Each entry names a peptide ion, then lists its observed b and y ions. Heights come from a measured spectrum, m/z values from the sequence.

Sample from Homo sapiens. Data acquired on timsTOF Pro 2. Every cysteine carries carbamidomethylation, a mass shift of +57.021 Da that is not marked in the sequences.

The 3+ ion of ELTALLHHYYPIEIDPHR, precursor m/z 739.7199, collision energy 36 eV
243.1339: 20 [b2] | 344.1816: 13 [b3] | 383.6957: 9 [y6²⁺] | 409.2306: 73 [y3] | 415.2187: 9 [b4] | 440.2378: 16 [y7²⁺]
458.2560: 18 [b8²⁺] | 488.7642: 100 [y8²⁺] | 524.2576: 12 [y4] | 528.3028: 16 [b5] | 539.7877: 30 [b9²⁺] | 570.2958: 15 [y9²⁺]
621.3193: 18 [b10²⁺] | 637.3416: 41 [y5] | 641.3868: 17 [b6] | 651.8275: 15 [y10²⁺] | 669.8457: 22 [b11²⁺] | 720.3569: 15 [y11²⁺]
726.3877: 24 [b12²⁺] | 766.3842: 23 [y6] | 778.4457: 14 [b7] | 788.8864: 12 [y12²⁺] | 790.9090: 20 [b13²⁺] | 845.4285: 15 [y13²⁺]
847.4510: 8 [b14²⁺] | 879.4683: 17 [y7] | 901.9705: 22 [y14²⁺] | 904.9645: 9 [b15²⁺] | 915.5047: 5 [b8] | 937.4890: 7 [y15²⁺]
953.4909: 15 [b16²⁺] | 976.5211: 9 [y8] | 988.0129: 20 [y16²⁺] | 1078.5680: 4 [b9] | 1139.5844: 9 [y9] | 1241.6313: 12 [b10]
1302.6477: 4 [y10]

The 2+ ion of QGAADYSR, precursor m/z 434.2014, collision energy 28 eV
425.2143: 41 [y3] | 540.2413: 48 [y4] | 611.2784: 22 [y5] | 682.3155: 46 [y6] | 739.3369: 100 [y7]

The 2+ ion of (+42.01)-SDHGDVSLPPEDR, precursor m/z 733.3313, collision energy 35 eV
290.1459: 22 [y2] | 382.1357: 49 [b3] | 439.1572: 20 [b4] | 516.2413: 7 [y4] | 554.1841: 40 [b5] | 613.2940: 100 [y5]
653.2526: 53 [b6] | 726.3781: 15 [y6] | 740.2845: 32 [b7] | 813.4101: 37 [y7] | 853.3687: 18 [b8] | 912.4785: 20 [y8]
1084.5270: 15 [y10] | 1176.5167: 17 [b11]

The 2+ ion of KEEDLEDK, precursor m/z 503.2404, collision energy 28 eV
258.1448: 6 [b2] | 262.1397: 44 [y2] | 387.1874: 18 [b3] | 391.1823: 18 [y3] | 502.2144: 26 [b4] | 504.2664: 32 [y4]
615.2985: 19 [b5] | 619.2933: 27 [y5] | 744.3410: 34 [b6] | 748.3359: 57 [y6] | 859.3680: 28 [b7] | 877.3785: 100 [y7]

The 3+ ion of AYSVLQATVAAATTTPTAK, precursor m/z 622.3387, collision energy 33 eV
235.1077: 70 [b2] | 319.1976: 41 [y3] | 322.1397: 58 [b3] | 360.2003: 52 [y7²⁺] | 416.2504: 100 [y4] | 421.2082: 25 [b4]
517.2980: 29 [y5] | 534.2922: 24 [b5] | 618.3457: 52 [y6] | 662.3508: 9 [b6] | 719.3934: 30 [y7] | 733.3879: 30 [b7]
790.4305: 39 [y8] | 834.4356: 29 [b8] | 861.4677: 17 [y9] | 932.5048: 23 [y10] | 933.5040: 35 [b9] | 1031.5731: 9 [y11]

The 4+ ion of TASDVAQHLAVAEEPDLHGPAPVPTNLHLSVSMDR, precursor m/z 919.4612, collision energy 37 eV
586.2980: 58 [y10²⁺] | 607.2868: 64 [y5] | 673.3151: 67 [b7] | 694.3188: 61 [y6] | 807.4029: 17 [y7] | 810.3741: 55 [b8]
867.4538: 100 [y16²⁺] | 895.9645: 83 [y17²⁺] | 944.4619: 15 [y8] | 964.4940: 36 [y18²⁺] | 1055.5137: 65 [b21²⁺] | 1093.5636: 39 [b11]
1153.5742: 53 [b23²⁺]

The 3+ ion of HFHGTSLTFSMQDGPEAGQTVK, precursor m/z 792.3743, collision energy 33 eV
347.2289: 64 [y3] | 415.2243: 71 [y8²⁺] | 441.2169: 100 [b8²⁺] | 475.2875: 13 [y4] | 514.7510: 46 [b9²⁺] | 532.3090: 26 [y5]
558.2671: 86 [b10²⁺] | 565.2778: 61 [y11²⁺] | 580.2626: 40 [b5] | 603.3461: 12 [y6] | 630.7981: 46 [y12²⁺] | 667.2947: 43 [b6]
674.3141: 51 [y13²⁺] | 687.8166: 76 [b12²⁺] | 732.3887: 40 [y7] | 745.3301: 14 [b13²⁺] | 773.8408: 42 [b14²⁺] | 780.3787: 56 [b7]
829.4414: 86 [y8] | 881.4265: 12 [b8] | 886.4629: 58 [y9] | 922.4070: 62 [b17²⁺] | 1001.4898: 13 [y10] | 1045.9943: 32 [y20²⁺]
1115.0051: 13 [b21²⁺] | 1129.5483: 45 [y11] | 1374.6260: 31 [b12]

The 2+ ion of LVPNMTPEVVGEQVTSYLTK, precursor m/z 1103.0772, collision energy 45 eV
424.2554: 68 [b4] | 555.2960: 100 [b5] | 611.3399: 20 [y5] | 656.3436: 93 [b6] | 712.3876: 68 [y6] | 811.4560: 54 [y7]
981.5074: 39 [b9]

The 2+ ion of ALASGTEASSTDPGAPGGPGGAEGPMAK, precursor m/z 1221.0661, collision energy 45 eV
446.2432: 92 [y4] | 501.2668: 78 [b6] | 503.2646: 83 [y5] | 630.3093: 72 [b7] | 632.3073: 75 [y6] | 701.3464: 100 [b8]
703.3444: 71 [y7] | 760.3658: 15 [y8] | 788.3785: 38 [b9] | 817.3873: 58 [y9] | 875.4105: 18 [b10] | 914.4400: 17 [y10]
971.4615: 35 [y11] | 976.4582: 31 [b11] | 1091.4851: 72 [b12] | 1125.5358: 54 [y13] | 1245.5593: 17 [b14] | 1316.5964: 15 [b15]
1350.6471: 45 [y16]

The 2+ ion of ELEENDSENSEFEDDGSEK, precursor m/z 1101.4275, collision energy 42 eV
243.1339: 18 [b2] | 372.1765: 100 [b3] | 420.2089: 65 [y4] | 501.2191: 83 [b4] | 535.2358: 31 [y5] | 615.2620: 34 [b5]
650.2628: 46 [y6] | 730.2890: 52 [b6] | 779.3054: 18 [y7] | 926.3738: 69 [y8] | 1055.4164: 18 [y9] | 1472.5659: 15 [y13]

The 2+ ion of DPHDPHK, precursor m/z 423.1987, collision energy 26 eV
284.1717: 77 [y2] | 350.1459: 77 [b3] | 381.2245: 100 [y3] | 465.1729: 61 [b4] | 496.2514: 12 [y4] | 633.3104: 73 [y5]
699.2845: 27 [b6] | 730.3631: 11 [y6]

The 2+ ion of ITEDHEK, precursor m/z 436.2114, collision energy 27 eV
276.1554: 6 [y2] | 413.2143: 28 [y3] | 528.2413: 26 [y4] | 657.2839: 29 [y5] | 758.3315: 100 [y6]